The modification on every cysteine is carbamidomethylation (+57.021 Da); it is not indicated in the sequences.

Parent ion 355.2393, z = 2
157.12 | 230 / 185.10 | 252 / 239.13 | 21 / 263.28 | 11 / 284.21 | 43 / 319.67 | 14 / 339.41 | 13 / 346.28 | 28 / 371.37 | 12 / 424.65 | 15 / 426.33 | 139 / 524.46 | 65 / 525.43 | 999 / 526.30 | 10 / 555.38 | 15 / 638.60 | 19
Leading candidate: ALVSALK(+8)
Confidence: 0.99
PTMs: a heavy SILAC label on K7
Precursor mass error: +2.1 ppm
Share of listed intensity explained: 92%
Cleavages seen: 4 of 6
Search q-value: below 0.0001
Organism: Staphylococcus aureus
Peak identities: 426.33 y4+, 525.43 y5+, 185.10 b2+, 284.21 b3+, 371.37 b4+, 555.38 b6+, 157.12 a2+, 346.28 parent-H2O++, 526.30 y5+ isotope

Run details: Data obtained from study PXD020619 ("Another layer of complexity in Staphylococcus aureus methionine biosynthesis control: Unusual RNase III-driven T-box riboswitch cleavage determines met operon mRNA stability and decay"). Taxonomy: Staphylococcus aureus subsp. aureus str. Newman. The proteins underwent trypsin digestion. Fragmentation | CID. MS2 resolution: low (0.5 m/z tolerance).